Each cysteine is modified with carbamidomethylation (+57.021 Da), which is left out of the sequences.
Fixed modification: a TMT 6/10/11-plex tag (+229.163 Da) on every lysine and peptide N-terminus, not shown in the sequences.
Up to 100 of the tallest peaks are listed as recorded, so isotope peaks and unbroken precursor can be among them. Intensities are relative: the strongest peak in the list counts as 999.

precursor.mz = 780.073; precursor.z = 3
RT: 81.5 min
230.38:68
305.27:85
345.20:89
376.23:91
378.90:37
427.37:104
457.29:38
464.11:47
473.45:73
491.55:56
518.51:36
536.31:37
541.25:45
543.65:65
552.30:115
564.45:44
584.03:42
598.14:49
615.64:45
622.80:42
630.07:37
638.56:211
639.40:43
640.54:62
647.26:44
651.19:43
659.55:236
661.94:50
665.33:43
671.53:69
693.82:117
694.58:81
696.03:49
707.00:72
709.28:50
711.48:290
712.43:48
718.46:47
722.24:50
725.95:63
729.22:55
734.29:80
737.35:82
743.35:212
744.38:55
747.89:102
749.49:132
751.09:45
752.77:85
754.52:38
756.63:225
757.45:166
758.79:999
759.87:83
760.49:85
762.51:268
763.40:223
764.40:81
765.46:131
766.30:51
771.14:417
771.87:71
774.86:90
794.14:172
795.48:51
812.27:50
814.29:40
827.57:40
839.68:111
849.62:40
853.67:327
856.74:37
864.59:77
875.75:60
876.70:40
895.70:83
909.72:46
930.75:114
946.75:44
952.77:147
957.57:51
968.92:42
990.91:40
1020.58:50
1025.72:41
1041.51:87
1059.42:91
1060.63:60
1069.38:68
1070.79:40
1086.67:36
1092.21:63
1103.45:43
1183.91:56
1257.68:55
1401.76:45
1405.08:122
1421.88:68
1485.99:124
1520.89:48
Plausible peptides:
* TQTTTM(+15.99)ATGPEVPPPWK with a sodium ion in place of a proton (+21.982 Da); the site is not settled [good]
From protein: Titin (Ttn, A2ASS6) | Protein positions: 329-345 | Species: Mus musculus
Peak annotations: y5 853.67, b5 762.51, y3 659.55, y4 756.63, b12^2 743.35, y6 952.77, b12 1485.99, b11^2 693.82, y13^2 839.68, y5^2 427.37, b6 909.72, y4^2 378.90

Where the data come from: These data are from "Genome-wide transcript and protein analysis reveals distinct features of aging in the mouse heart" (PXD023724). The analysed material came from Mus musculus. Sample conditions: strain: Diversity Outbred; material: heart; mixed in run: 10 mice of ages 6, 12 and 18 months, both sexes. Protein digestion was performed with trypsin. Recorded with CID fragmentation (instrument: Orbitrap Fusion). Fragments were measured at unit resolution, so match them within 0.5 m/z.